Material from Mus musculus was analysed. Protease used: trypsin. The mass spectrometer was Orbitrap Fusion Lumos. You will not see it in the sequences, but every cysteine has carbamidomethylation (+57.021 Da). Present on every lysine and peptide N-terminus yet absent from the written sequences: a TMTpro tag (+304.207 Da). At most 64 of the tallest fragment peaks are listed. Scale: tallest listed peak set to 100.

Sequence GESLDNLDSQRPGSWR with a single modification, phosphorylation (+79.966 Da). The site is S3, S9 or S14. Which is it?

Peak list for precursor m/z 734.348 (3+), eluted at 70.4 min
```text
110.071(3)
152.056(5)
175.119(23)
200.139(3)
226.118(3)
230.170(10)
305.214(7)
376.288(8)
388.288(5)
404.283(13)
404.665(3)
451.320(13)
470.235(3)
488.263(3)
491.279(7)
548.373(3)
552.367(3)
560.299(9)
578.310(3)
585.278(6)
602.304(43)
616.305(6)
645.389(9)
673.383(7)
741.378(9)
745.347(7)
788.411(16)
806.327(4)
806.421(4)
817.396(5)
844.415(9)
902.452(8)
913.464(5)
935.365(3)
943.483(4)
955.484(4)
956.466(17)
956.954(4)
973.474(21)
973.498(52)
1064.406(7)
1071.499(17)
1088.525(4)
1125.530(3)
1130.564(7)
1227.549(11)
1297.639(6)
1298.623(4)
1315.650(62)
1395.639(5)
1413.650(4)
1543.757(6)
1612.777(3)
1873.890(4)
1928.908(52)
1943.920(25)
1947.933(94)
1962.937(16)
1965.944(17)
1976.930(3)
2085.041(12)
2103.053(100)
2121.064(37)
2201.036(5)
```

Looking at y8 at 973.498, y11 at 1315.650 and y13 at 1543.757, the match is with S3, not with S9. For y5 at 602.304, y8 at 973.498 and y11 at 1315.650, S3 gives a match and placement on S14 gives none. Result: site S3, GES[Phospho]LDNLDSQRPGSWR.

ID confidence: 99%
Fragment annotation: y11 (1315.65) | y8 (973.50) | y5 (602.30) | y1 (175.12) | y9-NH3 (1071.50) | y8-NH3 (956.47) | b5-H3PO4 (788.41) | y6-NH3 (741.38) | b3-H3PO4 (560.30) | b6-H3PO4 (902.45) | cleaved tag (305.21) | b4-H3PO4 (673.38) | b8-H3PO4 (1130.56) | b2 (491.28) | y5-NH3 (585.28) | y13 (1543.76) | y11-H2O (1297.64) | precursor (2201.04) | y9 (1088.53) | y11-NH3 (1298.62) | y8-H2O (955.48) | y12-NH3 (1413.65) | y14-H3PO4 (1612.78)